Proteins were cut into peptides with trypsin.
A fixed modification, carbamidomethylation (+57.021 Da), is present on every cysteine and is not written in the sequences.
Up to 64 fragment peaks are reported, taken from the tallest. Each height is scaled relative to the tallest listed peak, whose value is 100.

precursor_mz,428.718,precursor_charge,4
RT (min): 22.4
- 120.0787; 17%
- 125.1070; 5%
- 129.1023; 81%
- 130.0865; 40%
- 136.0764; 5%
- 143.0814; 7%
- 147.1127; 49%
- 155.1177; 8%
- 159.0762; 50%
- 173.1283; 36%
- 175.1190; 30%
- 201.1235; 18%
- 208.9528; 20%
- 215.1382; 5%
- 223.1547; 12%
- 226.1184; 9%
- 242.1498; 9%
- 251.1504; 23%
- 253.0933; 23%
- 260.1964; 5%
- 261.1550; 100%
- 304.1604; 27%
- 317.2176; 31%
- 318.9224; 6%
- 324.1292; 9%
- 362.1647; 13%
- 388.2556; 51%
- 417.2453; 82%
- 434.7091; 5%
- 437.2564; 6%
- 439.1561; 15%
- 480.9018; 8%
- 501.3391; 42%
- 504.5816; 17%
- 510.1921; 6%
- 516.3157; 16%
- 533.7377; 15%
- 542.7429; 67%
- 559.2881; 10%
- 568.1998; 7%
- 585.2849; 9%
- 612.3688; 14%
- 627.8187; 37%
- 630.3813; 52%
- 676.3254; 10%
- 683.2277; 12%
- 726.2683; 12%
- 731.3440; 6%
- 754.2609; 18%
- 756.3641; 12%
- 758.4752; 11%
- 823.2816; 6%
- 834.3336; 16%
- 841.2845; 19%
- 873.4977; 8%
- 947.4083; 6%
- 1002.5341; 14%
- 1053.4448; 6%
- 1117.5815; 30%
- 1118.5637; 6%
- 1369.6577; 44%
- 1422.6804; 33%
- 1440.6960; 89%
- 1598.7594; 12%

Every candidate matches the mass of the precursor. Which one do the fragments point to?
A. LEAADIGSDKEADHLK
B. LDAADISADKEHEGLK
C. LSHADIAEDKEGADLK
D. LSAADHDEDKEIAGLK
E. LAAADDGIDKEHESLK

Answer: D

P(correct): 99%
Explained peaks: 129.1023 [y1-H2O], 130.0865 [y1-NH3], 143.0814 [int(AA)], 147.1127 [y1], 159.0762 [int(SA)], 173.1283 [a2], 201.1235 [b2], 242.1498 [int(IAG)], 253.0933 [int(DH)], 260.1964 [y2], 317.2176 [y3], 324.1292 [int(ADH)], 388.2556 [y4], 437.2564 [y8²⁺], 439.1561 [int(ADHD)], 480.9018 [y13³⁺], 501.3391 [y5], 504.5816 [y14³⁺], 559.2881 [y10²⁺], 612.3688 [y6-H2O], 627.8187 [y11²⁺], 630.3813 [y6], 676.3254 [y12-H2O²⁺], 756.3641 [y14²⁺], 758.4752 [y7], 873.4977 [y8], 1002.5341 [y9], 1117.5815 [y10], 1369.6577 [y12], 1422.6804 [y13-H2O], 1440.6960 [y13], 1598.7594 [y15]